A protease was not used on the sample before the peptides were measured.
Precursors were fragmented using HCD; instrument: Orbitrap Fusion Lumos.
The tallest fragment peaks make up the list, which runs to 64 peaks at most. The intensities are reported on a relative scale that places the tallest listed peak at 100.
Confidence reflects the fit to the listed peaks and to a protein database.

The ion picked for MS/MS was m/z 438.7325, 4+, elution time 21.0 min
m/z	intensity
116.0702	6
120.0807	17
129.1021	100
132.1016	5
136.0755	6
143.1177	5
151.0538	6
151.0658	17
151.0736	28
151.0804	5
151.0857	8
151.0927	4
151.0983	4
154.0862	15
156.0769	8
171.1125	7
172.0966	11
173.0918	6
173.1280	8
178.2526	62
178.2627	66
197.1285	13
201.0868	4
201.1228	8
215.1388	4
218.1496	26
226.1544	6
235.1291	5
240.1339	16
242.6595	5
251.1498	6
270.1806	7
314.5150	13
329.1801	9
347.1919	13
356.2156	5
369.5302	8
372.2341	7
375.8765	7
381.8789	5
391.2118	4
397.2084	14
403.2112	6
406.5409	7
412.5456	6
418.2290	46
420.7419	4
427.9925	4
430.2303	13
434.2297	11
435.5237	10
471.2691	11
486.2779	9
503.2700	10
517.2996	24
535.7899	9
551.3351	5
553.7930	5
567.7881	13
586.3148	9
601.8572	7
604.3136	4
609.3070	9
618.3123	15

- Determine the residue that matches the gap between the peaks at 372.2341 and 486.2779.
  Taking the difference yields 114.0438, in agreement with asparagine (N), residue mass 114.0429.

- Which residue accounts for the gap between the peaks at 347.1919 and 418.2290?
  The gap comes to 71.0371. The residue that fits is alanine (A), residue mass 71.0371.

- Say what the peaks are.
  y2 at 218.1496, y3 at 347.1919, y4 at 418.2290, y5 at 517.2996, b3 at 372.2341, b4 at 486.2779, b6^2 at 356.2156, b8^2 at 503.2700, b9^2 at 567.7881, b10^2 at 618.3123, b10^3 at 412.5456, y2-NH3 at 201.1228, y3-H2O at 329.1801, b4-NH3^2 at 235.1291, b7-H2O^2 at 420.7419, b10-H2O^2 at 609.3070, prec-H2O^4 at 434.2297, Imm-F at 120.0807

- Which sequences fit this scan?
  SRKNPKFM[Oxidation]ETVAEKA - confident

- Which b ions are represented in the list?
  b3, b4, b6, b8, b9 and b10.